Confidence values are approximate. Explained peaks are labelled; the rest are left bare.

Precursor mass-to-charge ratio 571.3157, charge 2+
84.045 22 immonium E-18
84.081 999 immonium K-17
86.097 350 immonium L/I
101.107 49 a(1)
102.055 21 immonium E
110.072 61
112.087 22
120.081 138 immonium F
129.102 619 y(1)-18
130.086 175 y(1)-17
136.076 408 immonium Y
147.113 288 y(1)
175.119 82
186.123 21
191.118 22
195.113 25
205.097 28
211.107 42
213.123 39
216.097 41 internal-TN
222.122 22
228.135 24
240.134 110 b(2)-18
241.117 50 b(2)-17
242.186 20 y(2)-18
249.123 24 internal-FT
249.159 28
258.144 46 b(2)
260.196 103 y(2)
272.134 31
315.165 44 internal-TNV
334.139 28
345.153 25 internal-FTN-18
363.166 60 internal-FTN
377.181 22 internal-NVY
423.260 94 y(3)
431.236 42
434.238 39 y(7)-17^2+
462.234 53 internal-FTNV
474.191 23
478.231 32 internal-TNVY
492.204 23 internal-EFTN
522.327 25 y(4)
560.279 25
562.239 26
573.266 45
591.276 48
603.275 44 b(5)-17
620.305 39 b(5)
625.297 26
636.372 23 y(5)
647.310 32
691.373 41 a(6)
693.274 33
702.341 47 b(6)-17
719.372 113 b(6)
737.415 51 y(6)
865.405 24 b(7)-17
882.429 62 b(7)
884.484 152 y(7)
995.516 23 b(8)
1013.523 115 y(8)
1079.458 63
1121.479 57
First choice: KEFTNVYIK (99%)
Precursor error: -0.9 ppm
Bond coverage: 8 of 8
Precursor neutral mass: 1140.617 Da
Residues whose order the peaks leave open: none

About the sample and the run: In terms of species, the sample is from Rattus norvegicus. Conditions of this sample: material: bone marrow mesenchymal stem cells (lysate); pull-down: IgG control; extract: immunoprecipitate. Protein cleavage by trypsin. Instrument for these spectra: Q Exactive. Multiply charged fragments may be listed at their singly charged m/z, since the data were charge-deconvoluted.